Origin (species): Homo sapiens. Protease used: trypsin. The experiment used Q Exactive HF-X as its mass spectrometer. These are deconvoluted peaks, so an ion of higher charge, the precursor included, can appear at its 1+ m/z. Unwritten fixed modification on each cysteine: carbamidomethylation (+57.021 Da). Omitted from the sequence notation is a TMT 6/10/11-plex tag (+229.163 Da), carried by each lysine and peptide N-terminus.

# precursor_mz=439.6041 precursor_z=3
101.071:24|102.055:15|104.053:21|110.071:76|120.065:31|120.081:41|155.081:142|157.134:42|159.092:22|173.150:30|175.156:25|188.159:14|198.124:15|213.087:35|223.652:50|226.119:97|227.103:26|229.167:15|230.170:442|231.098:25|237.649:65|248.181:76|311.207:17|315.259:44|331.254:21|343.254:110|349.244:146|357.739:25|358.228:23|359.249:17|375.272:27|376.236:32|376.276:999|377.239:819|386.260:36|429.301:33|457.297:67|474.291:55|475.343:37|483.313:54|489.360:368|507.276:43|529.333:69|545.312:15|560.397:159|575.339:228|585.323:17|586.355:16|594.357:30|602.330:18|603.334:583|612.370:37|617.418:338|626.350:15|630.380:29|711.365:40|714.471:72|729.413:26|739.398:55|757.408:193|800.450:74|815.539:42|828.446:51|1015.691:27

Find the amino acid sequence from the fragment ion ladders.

Since the precursor at m/z 439.6041 has charge 3+, its neutral mass is 1315.790 Da.

Reading from the C-terminal end, the y series starts at water plus a proton (19.018):
y1 376.276: +357.258 = K(+229.16)
y2 489.360: +113.084 = L/I
y3 560.397: +71.037 = A
y4 617.418: +57.021 = G
y5 714.471: +97.053 = P
Step from the last y ion to MH+: 602.33 = an unread stretch

We read the b series from the N-terminus, starting from a proton (1.007):
b1 377.239: +376.232 = F with the terminal +229.16
b2 474.291: +97.052 = P
b3 603.334: +129.043 = E
b5 757.408: +154.074 = a mass that would fit G + P
b6 828.446: +71.038 = A
From the last b ion to the whole peptide (MH+, less water): 470.34 = a mass that would fit K(+229.16) + L/I

FPEPGAIK matches; calculated mass 1315.791 Da. Note that the steps do not separate L from I.

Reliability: secure, 99%
Fragment annotation:
376.276: y1
489.360: y2
560.397: y3
617.418: y4
714.471: y5
357.739: y5^2+
377.239: b1
474.291: b2
603.334: b3
757.408: b5
828.446: b6
359.249: y1-NH3
585.323: b3-H2O
739.398: b5-H2O
349.244: a1
575.339: a3
729.413: a5
800.450: a6
155.081: int PG
226.119: int PGA
227.103: int PE
102.055: immonium E
120.081: immonium F
230.170: tag ion